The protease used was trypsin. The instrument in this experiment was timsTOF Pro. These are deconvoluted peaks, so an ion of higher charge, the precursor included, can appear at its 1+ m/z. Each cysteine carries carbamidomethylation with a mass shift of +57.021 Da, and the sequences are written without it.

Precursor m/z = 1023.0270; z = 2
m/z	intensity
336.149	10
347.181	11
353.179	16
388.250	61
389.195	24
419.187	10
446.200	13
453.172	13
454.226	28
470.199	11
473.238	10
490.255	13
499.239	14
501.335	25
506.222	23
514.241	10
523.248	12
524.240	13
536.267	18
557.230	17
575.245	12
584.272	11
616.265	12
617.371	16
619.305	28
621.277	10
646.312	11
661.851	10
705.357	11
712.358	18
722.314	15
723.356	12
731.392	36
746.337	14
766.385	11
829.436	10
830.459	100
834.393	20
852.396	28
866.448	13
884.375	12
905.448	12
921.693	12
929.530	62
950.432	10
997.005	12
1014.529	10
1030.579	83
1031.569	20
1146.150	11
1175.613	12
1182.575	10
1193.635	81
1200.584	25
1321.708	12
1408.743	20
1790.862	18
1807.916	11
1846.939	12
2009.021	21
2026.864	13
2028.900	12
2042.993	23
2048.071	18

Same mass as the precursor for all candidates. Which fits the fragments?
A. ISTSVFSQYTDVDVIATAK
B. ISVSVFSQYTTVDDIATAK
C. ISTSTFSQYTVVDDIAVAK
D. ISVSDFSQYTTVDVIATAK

C - ISTSTFSQYTVVDDIAVAK.

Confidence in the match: high, 99%
Peaks accounted for: 388.250 [y4], 490.255 [b5], 501.335 [y5], 619.305 [b6-H2O], 731.392 [y7], 830.459 [y8], 834.393 [b8-H2O], 852.396 [b8], 929.530 [y9], 1014.529 [parent-NH3++], 1030.579 [y10], 1175.613 [y11-H2O], 1193.635 [y11], 1321.708 [y12], 1408.743 [y13]